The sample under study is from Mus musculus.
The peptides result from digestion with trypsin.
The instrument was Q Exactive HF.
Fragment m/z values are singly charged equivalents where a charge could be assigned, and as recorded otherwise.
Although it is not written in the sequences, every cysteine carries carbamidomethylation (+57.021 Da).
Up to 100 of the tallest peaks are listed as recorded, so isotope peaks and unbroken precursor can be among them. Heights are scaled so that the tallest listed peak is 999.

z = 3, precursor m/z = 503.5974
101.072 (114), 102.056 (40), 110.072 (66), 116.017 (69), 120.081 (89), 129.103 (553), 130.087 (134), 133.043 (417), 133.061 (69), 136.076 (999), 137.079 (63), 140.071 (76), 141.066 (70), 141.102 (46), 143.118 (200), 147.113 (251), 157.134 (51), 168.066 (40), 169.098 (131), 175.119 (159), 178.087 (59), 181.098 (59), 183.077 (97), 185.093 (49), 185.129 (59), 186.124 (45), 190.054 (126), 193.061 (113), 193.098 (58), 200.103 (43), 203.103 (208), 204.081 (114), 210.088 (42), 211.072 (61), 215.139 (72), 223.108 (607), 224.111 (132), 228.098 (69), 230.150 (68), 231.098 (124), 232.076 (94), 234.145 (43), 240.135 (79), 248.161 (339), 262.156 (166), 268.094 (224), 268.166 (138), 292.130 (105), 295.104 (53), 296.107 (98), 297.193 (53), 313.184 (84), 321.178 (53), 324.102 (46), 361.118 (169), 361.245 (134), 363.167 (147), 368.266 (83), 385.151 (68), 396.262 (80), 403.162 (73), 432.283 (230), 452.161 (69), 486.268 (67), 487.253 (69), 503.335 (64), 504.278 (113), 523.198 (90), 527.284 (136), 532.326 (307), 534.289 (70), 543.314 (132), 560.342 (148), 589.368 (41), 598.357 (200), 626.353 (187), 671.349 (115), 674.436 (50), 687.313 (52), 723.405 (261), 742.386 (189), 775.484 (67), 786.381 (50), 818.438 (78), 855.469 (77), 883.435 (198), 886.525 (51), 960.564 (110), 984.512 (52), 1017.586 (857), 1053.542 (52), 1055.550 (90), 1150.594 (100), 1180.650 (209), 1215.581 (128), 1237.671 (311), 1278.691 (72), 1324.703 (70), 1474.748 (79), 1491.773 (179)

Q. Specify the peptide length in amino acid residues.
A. 13 residues long.

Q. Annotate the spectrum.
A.
* 147.113 = y1 +K
* 248.161 = y2 +T
* 361.245 = y3 +I
* 432.283 = y4 +A
* 560.342 = y5 +Q
* 723.405 = y6 +Y
* 883.435 = y7 +C
* 1053.542 = y9 +AV
* 1150.594 = y10 +P
* 1278.691 = y11 +K
* 231.098 = b2 +TE
* 527.284 = b5 +KPA
* 626.353 = b6 +V
* 786.381 = b7 +C
* 129.103 = y1-H2O
* 130.087 = y1-NH3
* 230.150 = y2-H2O
* 543.314 = y5-NH3
* 203.103 = a2
* 598.357 = a6
* 268.166 = int PAV
* 297.193 = int KPA
* 363.167 = int YQA
* 396.262 = int KPAV
* 452.161 = int CYQ
* 523.198 = int CYQA
* 101.072 = imm(Q)
* 102.056 = imm(E)
* 133.043 = imm(C(cam))
* 136.076 = imm(Y)
* 137.079 = imm(Y) M+1

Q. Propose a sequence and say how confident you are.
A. TEKPAVCYQAITK (confidence 0.99)

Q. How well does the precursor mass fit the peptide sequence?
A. Compared with the calculated m/z (503.5974), the error amounts to -0.1 ppm.

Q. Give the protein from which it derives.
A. Cytokine-like nuclear factor N-PAC (Glyr1, Q922P9), residues 224 to 236.